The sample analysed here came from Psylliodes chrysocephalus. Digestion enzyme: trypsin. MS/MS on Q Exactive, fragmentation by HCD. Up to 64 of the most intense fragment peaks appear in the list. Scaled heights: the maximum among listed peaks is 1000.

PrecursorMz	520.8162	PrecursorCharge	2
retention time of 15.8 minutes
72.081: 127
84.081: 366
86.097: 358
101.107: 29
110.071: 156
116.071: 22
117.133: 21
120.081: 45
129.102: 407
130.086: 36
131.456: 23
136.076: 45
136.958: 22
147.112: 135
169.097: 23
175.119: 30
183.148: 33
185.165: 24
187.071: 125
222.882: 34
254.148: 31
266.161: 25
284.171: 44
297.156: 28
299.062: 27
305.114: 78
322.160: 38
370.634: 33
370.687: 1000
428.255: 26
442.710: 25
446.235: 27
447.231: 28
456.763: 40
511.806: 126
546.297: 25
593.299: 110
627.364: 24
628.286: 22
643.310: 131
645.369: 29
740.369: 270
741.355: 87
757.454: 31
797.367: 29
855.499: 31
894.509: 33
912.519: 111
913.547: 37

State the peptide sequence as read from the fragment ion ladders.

Precursor m/z 520.8162 at 2+ works out to 1039.618 Da neutral mass.

The y ions, taken from the C-terminus, build up from water plus a proton (19.018):
y1 147.112: +128.094 = K
y2 284.171: +137.059 = H
y3 447.231: +163.060 = Y
y4 546.297: +99.066 = V
y5 645.369: +99.072 = V
y7 855.499: +210.130 = maybe L/I + P; order not shown
y8 912.519: +57.020 = G
Gap between the last y ion and the whole peptide (MH+): 128.11 = K

Reading from the N-terminal end, the b series starts at a proton (1.007):
b 757.454: +756.447 = unidentified residues
b 894.509: +137.055 = H
The last b ion falls 128.11 short of MH+ minus water, which corresponds to K

These singly charged ions give only part of the sequence: KG[210.130]VVYHK.

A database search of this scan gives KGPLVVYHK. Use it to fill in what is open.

The gap of 210.130 is PL, calculated 210.137.
The whole peptide comes to 1039.618 Da, against 1039.618 measured.

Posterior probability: 99%
Peak labels:
129.102  y1-H2O
84.081  immonium K-NH3
86.097  immonium L/I
110.071  immonium H
147.112  y1
72.081  immonium V
511.806  precursor-H2O^2
912.519  y8
136.076  immonium Y
284.171  y2
456.763  y8^2
130.086  y1-NH3
894.509  b8
855.499  y7
757.454  b7
101.107  a1
645.369  y5
447.231  y3
428.255  y7^2
266.161  y2-H2O
546.297  y4
169.097  b2-NH3